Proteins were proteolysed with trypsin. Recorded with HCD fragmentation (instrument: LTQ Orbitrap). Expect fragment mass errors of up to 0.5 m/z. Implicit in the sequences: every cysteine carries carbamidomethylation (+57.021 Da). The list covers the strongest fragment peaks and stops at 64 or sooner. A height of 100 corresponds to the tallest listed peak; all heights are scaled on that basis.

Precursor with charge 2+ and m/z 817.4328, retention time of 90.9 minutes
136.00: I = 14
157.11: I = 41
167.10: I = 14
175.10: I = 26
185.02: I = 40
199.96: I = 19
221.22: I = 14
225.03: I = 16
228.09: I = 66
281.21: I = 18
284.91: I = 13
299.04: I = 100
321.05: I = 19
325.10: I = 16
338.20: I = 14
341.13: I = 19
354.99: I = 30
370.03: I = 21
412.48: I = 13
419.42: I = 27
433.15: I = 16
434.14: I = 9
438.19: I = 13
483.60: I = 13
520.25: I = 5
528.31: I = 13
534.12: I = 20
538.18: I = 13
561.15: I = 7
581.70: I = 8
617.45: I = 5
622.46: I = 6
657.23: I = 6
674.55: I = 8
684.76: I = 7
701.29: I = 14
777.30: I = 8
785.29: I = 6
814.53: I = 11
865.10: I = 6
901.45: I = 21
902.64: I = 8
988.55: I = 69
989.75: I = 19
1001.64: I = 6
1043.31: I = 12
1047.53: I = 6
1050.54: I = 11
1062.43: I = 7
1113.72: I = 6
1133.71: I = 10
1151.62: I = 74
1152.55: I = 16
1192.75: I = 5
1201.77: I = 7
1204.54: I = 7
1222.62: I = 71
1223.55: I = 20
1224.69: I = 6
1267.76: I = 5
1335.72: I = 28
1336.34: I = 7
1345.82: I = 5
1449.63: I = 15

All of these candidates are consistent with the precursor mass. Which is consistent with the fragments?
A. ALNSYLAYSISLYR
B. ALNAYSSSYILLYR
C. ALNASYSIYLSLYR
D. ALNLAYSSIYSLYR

It is D, ALNLAYSSIYSLYR. Number of matched b and y ions: 8 for A, 7 for B, 9 for C and 15 for D.

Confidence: firm
Labelled peaks:
175.10  y1
338.20  y2
538.18  y4
701.29  y5
814.53  y6
901.45  y7
988.55  y8
1151.62  y9
1222.62  y10
1335.72  y11
1449.63  y12
185.02  b2
299.04  b3
412.48  b4
321.05  y2-NH3
433.15  y3-H2O
520.25  y4-H2O
1204.54  y10-H2O
167.10  b2-H2O
281.21  b3-H2O
157.11  a2 or y1-H2O
136.00  Imm-Y
902.64  y7 iso1
1152.55  y9 iso1
1223.55  y10 iso1